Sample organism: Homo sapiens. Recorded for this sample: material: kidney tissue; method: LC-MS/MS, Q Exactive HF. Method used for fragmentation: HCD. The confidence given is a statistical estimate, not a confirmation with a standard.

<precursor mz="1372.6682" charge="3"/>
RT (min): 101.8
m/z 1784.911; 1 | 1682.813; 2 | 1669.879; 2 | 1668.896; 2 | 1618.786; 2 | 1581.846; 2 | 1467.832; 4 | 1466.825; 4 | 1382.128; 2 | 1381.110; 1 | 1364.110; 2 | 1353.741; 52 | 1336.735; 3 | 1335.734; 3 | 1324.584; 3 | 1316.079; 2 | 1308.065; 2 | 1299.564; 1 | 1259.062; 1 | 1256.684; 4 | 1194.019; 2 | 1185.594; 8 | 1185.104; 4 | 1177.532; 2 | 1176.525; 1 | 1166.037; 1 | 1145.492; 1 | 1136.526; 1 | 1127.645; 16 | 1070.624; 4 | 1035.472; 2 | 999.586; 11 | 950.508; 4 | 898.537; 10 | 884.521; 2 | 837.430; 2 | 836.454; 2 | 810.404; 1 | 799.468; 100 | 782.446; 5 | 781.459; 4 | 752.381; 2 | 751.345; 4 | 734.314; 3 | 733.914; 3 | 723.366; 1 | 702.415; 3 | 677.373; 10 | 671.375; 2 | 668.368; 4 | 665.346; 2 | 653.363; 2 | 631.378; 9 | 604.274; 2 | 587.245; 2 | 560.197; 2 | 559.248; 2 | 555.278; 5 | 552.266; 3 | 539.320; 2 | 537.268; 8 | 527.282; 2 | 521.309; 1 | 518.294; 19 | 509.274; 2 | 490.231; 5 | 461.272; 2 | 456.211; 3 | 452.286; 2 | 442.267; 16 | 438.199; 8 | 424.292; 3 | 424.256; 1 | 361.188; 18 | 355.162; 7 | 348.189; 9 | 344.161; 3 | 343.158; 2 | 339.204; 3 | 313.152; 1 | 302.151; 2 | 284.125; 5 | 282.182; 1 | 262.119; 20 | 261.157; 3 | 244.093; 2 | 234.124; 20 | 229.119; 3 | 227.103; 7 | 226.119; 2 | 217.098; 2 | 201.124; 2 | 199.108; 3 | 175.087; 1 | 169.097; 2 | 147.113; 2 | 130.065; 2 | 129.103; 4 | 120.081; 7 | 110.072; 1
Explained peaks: 147.11 y1+ | 261.16 y2+ | 348.19 y3+ | 461.27 y4+ | 518.29 y5+ | 631.38 y6+ | 702.42 y7+ | 799.47 y8+ | 898.54 y9+ | 999.59 y10+ | 1070.62 y11+ | 1127.65 y12+ | 1256.68 y13+ | 1353.74 y14+ | 677.37 y14++ | 1466.83 y15+ | 733.91 y15++ | 1581.85 y16+ | 1668.90 y17+ | 490.23 b4+ | 1382.13 b24++ | 129.10 y1-H2O+ | 781.46 y8-H2O+ | 782.45 y8-NH3+ | 1335.73 y14-H2O+ | 668.37 y14-H2O++ | 1259.06 b22-H2O++ | 169.10 internal PA | 199.11 internal PE-CO | 201.12 internal SL | 227.10 internal PE | 229.12 internal VE | 234.12 internal NF-CO | 244.09 internal EN | 262.12 internal NF | 282.18 internal PAL | 284.13 internal PEG | 339.20 internal PALG | 355.16 internal PEGA | 452.29 internal PALGL | 456.21 internal PEGAT | 539.32 internal PALGLS | 555.28 internal PEGATV | 110.07 immonium H | 120.08 immonium F | 1336.74 y14-H2O+ iso1 | 1467.83 y15+ iso1
Candidate: FVENFC[+57.0215]AITGQSLNHVLC[+57.0215]NQDSDLPEGATVPALGLSNK
P(correct): 85%
Other candidates: none of these [15%]
Modified residues: carbamidomethylation on C6 and carbamidomethylation on C18; Elemental formula: C177H279N49O60S2; Theoretical neutral mass: 4114.9728 Da; Intensity explained: 72%; Protein: Elongator complex protein 2 (ELP2, Q6IA86); Species: Homo sapiens; Precursor neutral mass: 4114.983 Da